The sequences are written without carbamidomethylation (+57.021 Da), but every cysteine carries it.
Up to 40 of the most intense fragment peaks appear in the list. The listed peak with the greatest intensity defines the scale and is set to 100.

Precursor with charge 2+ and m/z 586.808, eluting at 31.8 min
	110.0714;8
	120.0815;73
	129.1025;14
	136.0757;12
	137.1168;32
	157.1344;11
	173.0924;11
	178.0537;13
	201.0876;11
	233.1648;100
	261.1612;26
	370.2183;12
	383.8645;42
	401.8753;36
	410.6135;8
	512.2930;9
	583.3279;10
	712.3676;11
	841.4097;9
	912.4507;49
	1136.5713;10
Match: FIAEEAAASGAK(+8)
Estimated confidence: 0.99
Lower-ranked matches: n/a
PTMs: a heavy SILAC label on K12 | Chemical formula: C45[13C]6H81N11[15N]2O18 | Calculated monoisotopic mass: 1171.5965 Da | Share of listed intensity explained: 70% | Bonds covered: 6 of 11 | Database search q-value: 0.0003 | Protein match: Inositol monophosphatase 2 (IMPA2, O14732) | Position in protein: 78-89
Fragment annotation: F immonium = 120.0815, y1-H2O = 137.1168, internal AE-CO = 173.0924, internal AE = 201.0876, a2 = 233.1648, b2 = 261.1612, y4 = 370.2183, y6 = 512.2930, y7 = 583.3279, y8 = 712.3676, y9 = 841.4097, y10 = 912.4507

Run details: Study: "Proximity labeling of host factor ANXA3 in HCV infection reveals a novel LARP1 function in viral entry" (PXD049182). SILAC-labeled Huh7.5 cells, biotin labeling, streptavidin pull-down of mixed light/heavy lysates, SDS-PAGE and in-gel trypsin digestion; nanoAcquity C18 60 min gradient, Q Exactive DDA top15 HCD. Enzyme used for proteolysis: trypsin. Data were collected with HCD fragmentation on Q Exactive.